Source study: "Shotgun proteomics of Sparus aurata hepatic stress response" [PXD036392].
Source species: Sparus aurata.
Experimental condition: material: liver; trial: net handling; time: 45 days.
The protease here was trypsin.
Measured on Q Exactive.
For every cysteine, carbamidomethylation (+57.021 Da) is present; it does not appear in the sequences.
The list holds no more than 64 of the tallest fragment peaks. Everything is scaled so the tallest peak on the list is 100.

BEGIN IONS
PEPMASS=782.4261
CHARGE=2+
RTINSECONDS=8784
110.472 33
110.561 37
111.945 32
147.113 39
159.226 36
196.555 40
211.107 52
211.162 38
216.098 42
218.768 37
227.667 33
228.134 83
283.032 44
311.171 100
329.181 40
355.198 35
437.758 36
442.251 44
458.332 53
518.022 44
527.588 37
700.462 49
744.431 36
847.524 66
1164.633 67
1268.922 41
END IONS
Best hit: LNTAADMFLEVVLK (prob. 99%)
Modifications: none | Monoisotopic mass: 1562.8378 Da | Matched intensity: 49% | Protein: malate synthase (ugl, A0A671VCU3) | Taxon: Sparus aurata | Order not fixed by the main ion series: L1-N2, A5-M7, L9-E10, V11-L13
Ions assigned: y1 147.113 | b2-NH3 211.107 | int NT 216.098 | b2 228.134 | b3-H2O 311.171 | b3 329.181 | y4 458.332 | y6 700.462 | y7 847.524 | y10 1164.633